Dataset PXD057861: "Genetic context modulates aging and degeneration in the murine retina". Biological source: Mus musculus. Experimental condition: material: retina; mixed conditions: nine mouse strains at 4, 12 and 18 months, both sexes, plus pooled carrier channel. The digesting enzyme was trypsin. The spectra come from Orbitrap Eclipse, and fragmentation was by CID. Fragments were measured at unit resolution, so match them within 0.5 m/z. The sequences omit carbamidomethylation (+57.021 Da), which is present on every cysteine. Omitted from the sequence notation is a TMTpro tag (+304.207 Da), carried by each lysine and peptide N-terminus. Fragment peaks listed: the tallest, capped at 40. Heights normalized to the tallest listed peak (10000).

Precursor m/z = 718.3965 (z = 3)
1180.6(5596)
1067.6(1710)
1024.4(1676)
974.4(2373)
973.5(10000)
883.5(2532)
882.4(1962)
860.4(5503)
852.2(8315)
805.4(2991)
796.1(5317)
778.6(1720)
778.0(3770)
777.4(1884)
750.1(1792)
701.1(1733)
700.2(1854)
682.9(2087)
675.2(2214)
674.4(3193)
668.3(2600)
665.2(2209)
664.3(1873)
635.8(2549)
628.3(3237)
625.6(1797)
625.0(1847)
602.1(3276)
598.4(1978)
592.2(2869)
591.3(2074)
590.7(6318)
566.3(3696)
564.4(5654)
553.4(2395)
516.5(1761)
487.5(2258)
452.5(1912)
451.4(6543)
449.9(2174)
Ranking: {"FFNFLPLSSQDPAPIR": "99%"}
PTMs: only the fixed ones
Formula: C96[13C]7H154N22[15N]2O26
Explained intensity: 34%
Backbone bonds with an ion: 6 of 15
Source protein: Propionyl-CoA carboxylase beta chain, mitochondrial (Pccb, Q99MN9)
Protein's organism: Mus musculus
Neutral mass: 2152.168 Da
Termini: one end was not made by the enzyme
Peak identities: y5 = 553.4; y11++ = 590.7; b8++ = 635.8; y6 = 668.3; y14++ = 778.0; b4 = 860.4; y8 = 883.5; b5 = 973.5; b5 iso1 = 974.4; y11 = 1180.6